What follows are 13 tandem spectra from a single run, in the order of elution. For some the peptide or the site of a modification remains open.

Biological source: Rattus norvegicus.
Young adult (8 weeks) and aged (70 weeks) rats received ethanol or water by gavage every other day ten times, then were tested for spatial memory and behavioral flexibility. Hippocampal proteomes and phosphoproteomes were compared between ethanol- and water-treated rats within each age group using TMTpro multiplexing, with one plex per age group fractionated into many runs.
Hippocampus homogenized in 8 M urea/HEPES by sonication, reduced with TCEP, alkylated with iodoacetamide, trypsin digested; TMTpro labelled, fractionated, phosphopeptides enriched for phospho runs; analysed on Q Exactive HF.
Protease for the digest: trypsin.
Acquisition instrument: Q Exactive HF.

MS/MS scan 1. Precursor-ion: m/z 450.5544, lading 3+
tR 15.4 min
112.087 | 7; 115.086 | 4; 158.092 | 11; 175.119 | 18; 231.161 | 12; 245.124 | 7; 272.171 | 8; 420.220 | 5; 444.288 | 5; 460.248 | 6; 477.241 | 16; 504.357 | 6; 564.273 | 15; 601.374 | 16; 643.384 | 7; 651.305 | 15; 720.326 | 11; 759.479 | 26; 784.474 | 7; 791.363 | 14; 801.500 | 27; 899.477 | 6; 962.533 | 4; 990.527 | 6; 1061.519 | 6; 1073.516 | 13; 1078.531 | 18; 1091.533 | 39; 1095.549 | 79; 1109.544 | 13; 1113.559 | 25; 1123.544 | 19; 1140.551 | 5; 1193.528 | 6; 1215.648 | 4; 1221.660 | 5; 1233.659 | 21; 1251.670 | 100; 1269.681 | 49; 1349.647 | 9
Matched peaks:
175.119: y1
420.220: y4
477.241: y5
564.273: y6
651.305: y7
231.161: b1^2
158.092: y1-NH3
245.124: y2-NH3
720.326: y8-H3PO4
791.363: y9-H3PO4
601.374: b3-H3PO4
460.248: b7-H3PO4^2
990.527: b8-H3PO4
504.357: a2
1349.647: parent
112.087: imm R-NH3
Hits:
  [TMTpro]-RAS[Phospho]SSGSASR (prob. 95%)
Cleavages seen: 6 of 9 | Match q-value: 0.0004

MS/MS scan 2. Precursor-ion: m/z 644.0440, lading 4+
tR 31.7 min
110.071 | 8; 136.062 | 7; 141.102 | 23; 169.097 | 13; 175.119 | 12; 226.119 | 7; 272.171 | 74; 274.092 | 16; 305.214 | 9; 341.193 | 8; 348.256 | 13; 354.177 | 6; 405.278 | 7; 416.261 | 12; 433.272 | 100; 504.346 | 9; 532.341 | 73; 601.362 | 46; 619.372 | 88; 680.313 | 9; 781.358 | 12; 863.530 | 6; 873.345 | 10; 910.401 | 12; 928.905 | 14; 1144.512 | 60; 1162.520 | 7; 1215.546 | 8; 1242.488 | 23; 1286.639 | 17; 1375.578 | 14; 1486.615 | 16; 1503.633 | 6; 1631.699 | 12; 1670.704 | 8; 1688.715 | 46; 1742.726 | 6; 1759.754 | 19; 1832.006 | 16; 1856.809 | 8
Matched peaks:
175.119: y1
272.171: y2
1242.488: y10
433.272: b1
532.341: b2
619.372: b3
341.193: y3-H3PO4
680.313: y6-H3PO4
781.358: y7-H3PO4
910.401: y8-H3PO4
1144.512: y10-H3PO4
1215.546: y11-H3PO4
1375.578: y12-H3PO4
1503.633: y13-H3PO4
1631.699: y15-H3PO4
1688.715: y16-H3PO4
1759.754: y17-H3PO4
1856.809: y18-H3PO4
928.905: y18-H3PO4^2
601.362: b3-H2O
405.278: a1
504.346: a2
141.102: int(PA-CO)
169.097: int(PA)
226.119: int(PAG)
354.177: int(PAGGA)
110.071: imm H
305.214: cleaved tag
Hits:
  [TMTpro]-QVSPAGGAQC[Carbamidomethyl]APHETHSDS[Phospho]PR (prob. 98%)
Cleavages seen: 6 of 20 | Organism: Rattus norvegicus

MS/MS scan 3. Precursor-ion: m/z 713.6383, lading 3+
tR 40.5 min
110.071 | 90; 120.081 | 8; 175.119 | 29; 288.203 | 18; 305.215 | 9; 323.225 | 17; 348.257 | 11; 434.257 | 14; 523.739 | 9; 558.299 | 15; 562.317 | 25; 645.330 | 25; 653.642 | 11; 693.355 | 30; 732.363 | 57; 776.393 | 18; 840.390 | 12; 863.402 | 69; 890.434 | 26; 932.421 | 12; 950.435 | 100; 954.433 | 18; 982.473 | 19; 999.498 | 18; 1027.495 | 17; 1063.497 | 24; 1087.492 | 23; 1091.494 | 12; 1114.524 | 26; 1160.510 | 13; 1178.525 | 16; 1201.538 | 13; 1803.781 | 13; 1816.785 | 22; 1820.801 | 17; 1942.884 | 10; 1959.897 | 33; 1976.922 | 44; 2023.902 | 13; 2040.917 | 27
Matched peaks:
175.119: y1
288.203: y2
434.257: b1
562.317: b2
693.355: b3
840.390: b4
954.433: b5
1091.494: b6
1178.525: b7
558.299: y6-H3PO4
645.330: y7-H3PO4
732.363: y8-H3PO4
863.402: y9-H3PO4
950.435: y10-H3PO4
1087.492: y11-H3PO4
1201.538: y12-H3PO4
776.393: b4-CH4SO
890.434: b5-CH4SO
1027.495: b6-CH4SO
1114.524: b7-CH4SO
1160.510: b7-H2O
1063.497: a6
110.071: imm H
305.215: cleaved tag
Hits:
  [TMTpro]-EQMM[Oxidation]NHSMSSGSGS[Phospho]LR (prob. 65%)
  [TMTpro]-EQMM[Oxidation]NHSMSSGS[Phospho]GSLR (prob. 30%)
Organism: Rattus norvegicus

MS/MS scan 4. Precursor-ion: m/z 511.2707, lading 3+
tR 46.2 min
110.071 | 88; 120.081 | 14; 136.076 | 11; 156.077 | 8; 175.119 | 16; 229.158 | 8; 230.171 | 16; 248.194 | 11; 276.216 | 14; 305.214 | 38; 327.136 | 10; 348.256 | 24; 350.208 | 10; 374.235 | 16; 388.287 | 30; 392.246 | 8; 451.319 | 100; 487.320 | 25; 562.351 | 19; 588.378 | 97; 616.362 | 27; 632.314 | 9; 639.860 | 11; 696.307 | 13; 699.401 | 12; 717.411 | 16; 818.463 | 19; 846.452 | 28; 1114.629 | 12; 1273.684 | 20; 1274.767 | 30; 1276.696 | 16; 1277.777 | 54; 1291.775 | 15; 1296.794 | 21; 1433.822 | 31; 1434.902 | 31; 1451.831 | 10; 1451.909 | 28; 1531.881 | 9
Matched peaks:
451.319: y1
588.378: y2
717.411: y3
818.463: y4
699.401: y3-H2O
350.208: y3-H2O^2
487.320: b2-H3PO4
616.362: b3-H3PO4
846.452: b5-H3PO4
110.071: imm H
305.214: cleaved tag
Hits:
  [TMTpro]-S[Phospho]LETEHK[TMTpro] (prob. 98%)
Cleavages seen: 4 of 6 | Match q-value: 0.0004 | Organism: Rattus norvegicus

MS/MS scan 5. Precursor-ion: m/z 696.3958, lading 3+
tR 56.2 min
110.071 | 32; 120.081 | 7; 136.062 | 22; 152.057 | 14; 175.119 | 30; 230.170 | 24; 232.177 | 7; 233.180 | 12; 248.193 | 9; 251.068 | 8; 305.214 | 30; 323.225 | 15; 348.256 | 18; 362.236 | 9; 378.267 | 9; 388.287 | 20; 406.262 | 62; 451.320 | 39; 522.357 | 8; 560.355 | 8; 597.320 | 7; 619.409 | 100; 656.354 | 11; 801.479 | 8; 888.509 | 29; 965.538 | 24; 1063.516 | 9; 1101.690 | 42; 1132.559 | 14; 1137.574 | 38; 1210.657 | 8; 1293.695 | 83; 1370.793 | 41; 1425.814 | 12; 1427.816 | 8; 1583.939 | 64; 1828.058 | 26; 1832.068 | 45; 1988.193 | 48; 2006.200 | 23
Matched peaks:
451.320: y1
522.357: y2
619.409: y3
888.509: y6
406.262: b1
1583.939: y10-H3PO4
1101.690: b5-H3PO4
1370.793: b8-H3PO4
378.267: a1
305.214: cleaved tag
Hits:
  [TMTpro]-TPPK[TMTpro]S[Phospho]PGDPAK[TMTpro] (prob. 98%)
Cleavages seen: 5 of 10 | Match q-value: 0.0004 | Organism: Rattus norvegicus

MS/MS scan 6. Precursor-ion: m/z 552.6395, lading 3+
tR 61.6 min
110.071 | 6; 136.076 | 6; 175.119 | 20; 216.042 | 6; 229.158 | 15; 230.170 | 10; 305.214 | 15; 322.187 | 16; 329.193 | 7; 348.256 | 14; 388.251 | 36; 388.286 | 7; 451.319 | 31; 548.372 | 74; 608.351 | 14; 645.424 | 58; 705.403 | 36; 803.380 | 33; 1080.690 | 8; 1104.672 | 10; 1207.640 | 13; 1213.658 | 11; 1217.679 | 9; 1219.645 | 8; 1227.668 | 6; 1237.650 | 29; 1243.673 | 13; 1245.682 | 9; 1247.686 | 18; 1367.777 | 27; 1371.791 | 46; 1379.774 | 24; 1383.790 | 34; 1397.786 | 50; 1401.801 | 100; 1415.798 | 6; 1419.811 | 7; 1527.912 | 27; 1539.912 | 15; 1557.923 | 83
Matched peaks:
175.119: y1
322.187: y2
1080.690: b4
1383.790: b7-H3PO4
305.214: cleaved tag
Hits:
  [TMTpro]-LK[TMTpro]ETSS[Phospho]FR (prob. 45%)
  [TMTpro]-LK[TMTpro]ETS[Phospho]SFR (prob. 45%)
Organism: Rattus norvegicus

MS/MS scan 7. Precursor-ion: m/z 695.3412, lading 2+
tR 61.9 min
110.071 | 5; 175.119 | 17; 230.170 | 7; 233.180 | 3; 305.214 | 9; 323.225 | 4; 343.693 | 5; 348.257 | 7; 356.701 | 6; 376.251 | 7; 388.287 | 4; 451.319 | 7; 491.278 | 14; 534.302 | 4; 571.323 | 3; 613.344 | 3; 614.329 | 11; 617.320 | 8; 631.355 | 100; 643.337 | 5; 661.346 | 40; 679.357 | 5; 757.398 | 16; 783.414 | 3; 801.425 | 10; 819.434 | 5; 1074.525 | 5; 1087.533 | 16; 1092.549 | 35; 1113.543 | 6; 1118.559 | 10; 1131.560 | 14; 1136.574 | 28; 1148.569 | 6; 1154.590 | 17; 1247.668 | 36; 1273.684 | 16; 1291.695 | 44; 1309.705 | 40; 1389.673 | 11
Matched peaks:
175.119: y1
534.302: y4
631.355: y5
376.251: b1
491.278: b2
614.329: y5-NH3
801.425: y7-H3PO4
661.346: b4-H3PO4
348.257: a1
1389.673: parent
305.214: cleaved tag
Hits:
  [TMTpro]-ADTS[Phospho]PPYVR (prob. 85%)
  [TMTpro]-ADT[Phospho]SPPYVR (prob. 15%)
Cleavages seen: 5 of 8 | Organism: Rattus norvegicus

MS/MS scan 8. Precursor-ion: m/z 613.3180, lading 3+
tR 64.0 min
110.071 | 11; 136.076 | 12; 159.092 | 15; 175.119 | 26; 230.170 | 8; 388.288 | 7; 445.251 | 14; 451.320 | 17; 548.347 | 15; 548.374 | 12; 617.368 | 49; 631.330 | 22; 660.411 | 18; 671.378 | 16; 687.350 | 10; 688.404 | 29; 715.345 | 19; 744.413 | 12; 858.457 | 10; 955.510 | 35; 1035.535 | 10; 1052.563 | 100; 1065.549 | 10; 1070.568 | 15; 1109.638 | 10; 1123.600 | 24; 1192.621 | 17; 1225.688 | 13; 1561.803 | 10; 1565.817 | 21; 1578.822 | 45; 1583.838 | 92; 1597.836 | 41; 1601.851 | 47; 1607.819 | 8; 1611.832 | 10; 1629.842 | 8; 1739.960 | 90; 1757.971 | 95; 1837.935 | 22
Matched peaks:
175.119: y1
445.251: y4
631.330: y5
744.413: y6
858.457: y7
955.510: y8
1052.563: y9
1123.600: y10
548.347: b2
715.345: b3
1035.535: y9-NH3
1192.621: y11-H3PO4
617.368: b3-H3PO4
688.404: b4-H3PO4
1109.638: b8-H3PO4
687.350: a3
1837.935: parent
159.092: imm W
Hits:
  [TMTpro]-SRS[Phospho]APPNLWAAQR (prob. 95%)
Cleavages seen: 9 of 12 | Organism: Rattus norvegicus

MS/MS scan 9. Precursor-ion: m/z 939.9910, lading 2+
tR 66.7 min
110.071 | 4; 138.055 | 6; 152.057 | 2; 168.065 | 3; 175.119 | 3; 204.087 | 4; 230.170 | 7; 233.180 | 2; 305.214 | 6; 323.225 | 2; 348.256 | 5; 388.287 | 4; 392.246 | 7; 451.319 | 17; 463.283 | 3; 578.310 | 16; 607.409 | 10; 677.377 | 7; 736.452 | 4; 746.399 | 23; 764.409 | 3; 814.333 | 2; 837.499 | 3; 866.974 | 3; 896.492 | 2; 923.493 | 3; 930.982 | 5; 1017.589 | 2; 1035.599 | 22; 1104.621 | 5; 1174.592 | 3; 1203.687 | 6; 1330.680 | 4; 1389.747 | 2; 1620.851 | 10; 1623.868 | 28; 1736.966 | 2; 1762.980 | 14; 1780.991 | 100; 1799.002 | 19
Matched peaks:
451.319: y1
607.409: y3
736.452: y4
837.499: y5
1035.599: y7
392.246: b1
463.283: b2
578.310: b3
677.377: b4
1017.589: y7-H2O
1104.621: y8-H3PO4
1203.687: y9-H3PO4
1389.747: y11-H3PO4
746.399: b5-H3PO4
1174.592: b9-H3PO4
1330.680: b11-H3PO4
930.982: parent-H2O^2
305.214: cleaved tag
Hits:
  [TMTpro]-SADVS[Phospho]PTTEGVK[TMTpro] (prob. 98%)
Cleavages seen: 9 of 11 | Organism: Rattus norvegicus

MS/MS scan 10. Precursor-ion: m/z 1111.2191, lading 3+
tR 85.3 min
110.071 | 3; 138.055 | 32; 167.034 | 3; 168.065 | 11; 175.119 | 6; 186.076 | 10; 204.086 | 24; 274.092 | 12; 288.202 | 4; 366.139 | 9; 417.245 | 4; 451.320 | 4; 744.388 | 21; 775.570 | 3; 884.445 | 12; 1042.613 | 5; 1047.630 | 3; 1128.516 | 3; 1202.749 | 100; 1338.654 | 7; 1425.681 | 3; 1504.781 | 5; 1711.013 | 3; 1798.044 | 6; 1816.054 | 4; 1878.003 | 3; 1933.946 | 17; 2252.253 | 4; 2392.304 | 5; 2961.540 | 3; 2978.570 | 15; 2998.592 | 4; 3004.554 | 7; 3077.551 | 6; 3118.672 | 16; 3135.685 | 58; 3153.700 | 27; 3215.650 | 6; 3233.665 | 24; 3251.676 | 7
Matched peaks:
175.119: y1
288.202: y2
417.245: y3
744.388: y6
884.445: y8-H3PO4
1128.516: y10-H3PO4
1338.654: y12-H3PO4
1425.681: y13-H3PO4
1933.946: y18-H3PO4
1202.749: b5-H3PO4
1711.013: b10-H3PO4
1798.044: b11-H3PO4
1878.003: b11-H2O
2252.253: b15-H3PO4
Hits:
  [TMTpro]-ERPK[TMTpro]T[Phospho]PPSNLSPIEDAS[Phospho]PTEELR (prob. 85%)
Cleavages seen: 4 of 22 | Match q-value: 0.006 | Organism: Rattus norvegicus

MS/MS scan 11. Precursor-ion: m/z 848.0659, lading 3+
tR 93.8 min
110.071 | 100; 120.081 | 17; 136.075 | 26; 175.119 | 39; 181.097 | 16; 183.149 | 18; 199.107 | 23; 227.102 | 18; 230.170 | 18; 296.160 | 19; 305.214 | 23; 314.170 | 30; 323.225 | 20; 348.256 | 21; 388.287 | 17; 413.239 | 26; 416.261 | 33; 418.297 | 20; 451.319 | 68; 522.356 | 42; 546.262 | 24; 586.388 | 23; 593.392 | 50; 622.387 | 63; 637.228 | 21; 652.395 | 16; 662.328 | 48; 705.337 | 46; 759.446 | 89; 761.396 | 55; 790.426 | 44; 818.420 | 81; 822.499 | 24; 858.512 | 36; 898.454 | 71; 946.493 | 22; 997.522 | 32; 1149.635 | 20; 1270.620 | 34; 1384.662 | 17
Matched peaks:
175.119: y1
416.261: y3
662.328: y5
761.396: y6
898.454: y7
997.522: y8
1270.620: y11
1384.662: y12
705.337: b4-H3PO4
818.420: b5-H3PO4
110.071: imm H
305.214: cleaved tag
Hits:
  [TMTpro]-SEDS[Phospho]ILENGTDVHVMDLQR (prob. 85%)
  [TMTpro]-S[Phospho]EDSILENGTDVHVMDLQR (prob. 10%)
Cleavages seen: 8 of 18 | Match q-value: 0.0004 | Organism: Rattus norvegicus

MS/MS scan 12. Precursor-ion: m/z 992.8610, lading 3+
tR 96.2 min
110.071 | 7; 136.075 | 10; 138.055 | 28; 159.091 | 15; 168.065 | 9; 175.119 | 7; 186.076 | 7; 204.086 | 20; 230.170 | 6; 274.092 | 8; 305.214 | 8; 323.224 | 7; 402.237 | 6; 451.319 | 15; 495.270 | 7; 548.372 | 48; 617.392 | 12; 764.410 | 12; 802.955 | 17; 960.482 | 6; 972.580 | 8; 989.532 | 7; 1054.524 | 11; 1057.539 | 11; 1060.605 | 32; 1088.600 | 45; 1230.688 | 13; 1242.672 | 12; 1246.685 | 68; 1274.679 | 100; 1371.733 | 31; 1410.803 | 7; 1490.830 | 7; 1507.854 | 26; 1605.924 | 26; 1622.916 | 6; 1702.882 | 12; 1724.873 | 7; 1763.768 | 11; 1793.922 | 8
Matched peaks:
451.319: y1
548.372: y2
1702.882: y12
402.237: b4^2
989.532: b6
495.270: b6^2
1088.600: b7
1274.679: b8
1371.733: b9
1793.922: b13
617.392: y3-H3PO4
972.580: y6-H3PO4
1410.803: y10-H3PO4
1507.854: y11-H3PO4
802.955: y12-H3PO4^2
1060.605: a7
1246.685: a8
159.091: imm W
305.214: cleaved tag
Hits:
  [TMTpro]-RQVDEGVWPPPNNLLNQS[Phospho]PK[TMTpro] (prob. 99%)
Cleavages seen: 8 of 19 | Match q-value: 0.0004 | Organism: Rattus norvegicus

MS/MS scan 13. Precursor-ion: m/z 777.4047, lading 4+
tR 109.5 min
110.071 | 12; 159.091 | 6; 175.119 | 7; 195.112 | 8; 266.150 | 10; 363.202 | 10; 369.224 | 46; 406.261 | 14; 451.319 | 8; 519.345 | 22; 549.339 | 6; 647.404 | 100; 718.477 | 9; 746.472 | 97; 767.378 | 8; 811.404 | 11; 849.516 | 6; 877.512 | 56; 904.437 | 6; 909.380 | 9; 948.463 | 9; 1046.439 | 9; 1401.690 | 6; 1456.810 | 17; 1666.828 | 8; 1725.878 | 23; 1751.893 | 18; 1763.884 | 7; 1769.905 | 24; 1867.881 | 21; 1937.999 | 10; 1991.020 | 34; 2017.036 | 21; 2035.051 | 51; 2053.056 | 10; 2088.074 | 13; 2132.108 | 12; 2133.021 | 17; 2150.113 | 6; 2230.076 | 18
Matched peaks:
175.119: y1
369.224: y3
909.380: y9
1046.439: y10
1867.881: y18
2133.021: y21
2230.076: y22
406.261: b1
519.345: b2
647.404: b3
746.472: b4
877.512: b5
811.404: y9-H3PO4
948.463: y10-H3PO4
1769.905: y18-H3PO4
1937.999: y20-H3PO4
2035.051: y21-H3PO4
2132.108: y22-H3PO4
718.477: a4
849.516: a5
195.112: int(PP)
266.150: int(PPA)
363.202: int(PPPA)
549.339: int(PGPLLA)
110.071: imm H
159.091: imm W
Hits:
  [TMTpro]-TLQVMPPPAPGPLLASWHGGTGTS[Phospho]PPR (prob. 75%)
  [TMTpro]-TLQVMPPPAPGPLLASWHGGT[Phospho]GTSPPR (prob. 10%)
  [TMTpro]-TLQVMPPPAPGPLLASWHGGTGT[Phospho]SPPR (prob. 5%)